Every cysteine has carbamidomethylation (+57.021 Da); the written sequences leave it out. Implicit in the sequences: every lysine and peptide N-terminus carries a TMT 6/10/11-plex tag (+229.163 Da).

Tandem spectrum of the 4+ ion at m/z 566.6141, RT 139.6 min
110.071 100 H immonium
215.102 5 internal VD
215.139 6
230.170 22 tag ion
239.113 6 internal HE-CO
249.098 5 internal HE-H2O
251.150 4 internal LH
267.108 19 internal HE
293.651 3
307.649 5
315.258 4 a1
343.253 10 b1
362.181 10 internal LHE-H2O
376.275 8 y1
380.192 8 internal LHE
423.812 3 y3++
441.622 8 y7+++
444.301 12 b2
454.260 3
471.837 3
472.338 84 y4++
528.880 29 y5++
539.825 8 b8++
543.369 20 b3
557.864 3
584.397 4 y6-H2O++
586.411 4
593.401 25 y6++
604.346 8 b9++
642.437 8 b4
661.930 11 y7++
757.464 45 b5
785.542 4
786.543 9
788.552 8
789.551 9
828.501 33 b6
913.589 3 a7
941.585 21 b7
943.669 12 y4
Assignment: ITVVDALHEIPLKK 0.99
Elemental formula: C97[13C]12H186N21[15N]3O26; Error: -0.5 ppm; Bonds covered: 12 of 13; Protein match: Insulin-like growth factor-binding protein 7 (Igfbp7, Q61581); Position in protein: 262-275; Species: Mus musculus; Order not fixed by the main ion series: L12-K13

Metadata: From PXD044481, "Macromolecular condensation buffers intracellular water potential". Species sampled: Mus musculus. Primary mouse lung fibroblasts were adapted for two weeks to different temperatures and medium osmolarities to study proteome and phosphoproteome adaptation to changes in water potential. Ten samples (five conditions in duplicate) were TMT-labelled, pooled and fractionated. Conditions of this sample: material: primary lung fibroblasts; tmt channels: control, hypoosmotic, hyperosmotic, low temperature, high temperature (duplicates) mixed in one run. Enzyme: trypsin. Which instrument and fragmentation? Q Exactive and HCD.